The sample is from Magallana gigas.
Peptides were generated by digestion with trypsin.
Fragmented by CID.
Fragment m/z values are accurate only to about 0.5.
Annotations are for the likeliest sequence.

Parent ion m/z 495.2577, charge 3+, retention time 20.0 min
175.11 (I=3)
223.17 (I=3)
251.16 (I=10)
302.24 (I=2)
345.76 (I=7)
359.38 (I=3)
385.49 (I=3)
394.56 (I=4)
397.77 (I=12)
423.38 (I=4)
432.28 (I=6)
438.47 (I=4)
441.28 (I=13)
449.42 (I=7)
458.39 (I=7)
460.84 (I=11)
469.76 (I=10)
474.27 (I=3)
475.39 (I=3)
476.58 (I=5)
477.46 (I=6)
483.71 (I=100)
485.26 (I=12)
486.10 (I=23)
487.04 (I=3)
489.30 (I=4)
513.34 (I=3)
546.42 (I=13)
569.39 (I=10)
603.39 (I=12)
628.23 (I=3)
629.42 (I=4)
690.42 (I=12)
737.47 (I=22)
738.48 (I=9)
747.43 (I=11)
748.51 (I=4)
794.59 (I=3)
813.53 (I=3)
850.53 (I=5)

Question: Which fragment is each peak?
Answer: y1+ = 175.11; y3+ = 432.28; y5+ = 546.42; y6+ = 603.39; y6++ = 302.24; y7+ = 690.42; y7++ = 345.76; y9++ = 458.39; b5+ = 569.39; b7+ = 794.59; b7++ = 397.77; b8++ = 441.28; b9++ = 469.76; b9-H2O++ = 460.84

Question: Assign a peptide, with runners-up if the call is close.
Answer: VRIEAPQSGGGQER (very high, 99%)

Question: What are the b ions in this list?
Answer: b5, b7, b8 and b9.